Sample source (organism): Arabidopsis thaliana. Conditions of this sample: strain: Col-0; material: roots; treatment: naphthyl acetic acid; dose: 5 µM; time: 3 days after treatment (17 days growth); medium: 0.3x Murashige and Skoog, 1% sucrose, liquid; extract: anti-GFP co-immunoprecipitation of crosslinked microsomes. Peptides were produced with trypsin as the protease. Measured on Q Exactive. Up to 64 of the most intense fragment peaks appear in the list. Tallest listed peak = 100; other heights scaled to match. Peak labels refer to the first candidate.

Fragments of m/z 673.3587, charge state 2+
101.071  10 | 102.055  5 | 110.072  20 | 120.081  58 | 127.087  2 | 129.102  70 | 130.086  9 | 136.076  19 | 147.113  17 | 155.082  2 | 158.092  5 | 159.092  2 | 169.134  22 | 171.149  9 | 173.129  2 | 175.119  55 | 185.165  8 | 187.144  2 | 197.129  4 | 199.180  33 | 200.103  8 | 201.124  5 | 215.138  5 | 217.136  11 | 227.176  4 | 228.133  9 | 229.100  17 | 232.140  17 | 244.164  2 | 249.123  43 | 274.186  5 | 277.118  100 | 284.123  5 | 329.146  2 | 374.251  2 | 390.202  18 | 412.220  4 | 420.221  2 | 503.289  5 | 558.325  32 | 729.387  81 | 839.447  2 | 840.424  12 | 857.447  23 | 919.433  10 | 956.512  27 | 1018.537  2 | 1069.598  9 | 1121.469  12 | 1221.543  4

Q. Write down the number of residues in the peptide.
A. Its length is 11 residues.

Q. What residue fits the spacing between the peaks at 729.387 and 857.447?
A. Between the peaks lies a gap of 128.060, matching glutamine (Q), for which the residue mass is 128.059.

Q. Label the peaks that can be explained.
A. 175.119 is y1 +R; 374.251 is y3 +AK; 503.289 is y4 +E; 729.387 is y6 +PE; 857.447 is y7 +Q; 956.512 is y8 +V; 1069.598 is y9 +I; 277.118 is b2 +FE; 390.202 is b3 +I; 158.092 is y1-NH3; 840.424 is y7-NH3; 420.221 is y7-H2O++; 249.123 is a2; 228.133 is int VQ; 101.071 is imm. Q; 102.055 is imm. E; 120.081 is imm. F

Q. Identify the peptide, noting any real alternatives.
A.
1) FEIVQPEEAKR 0.99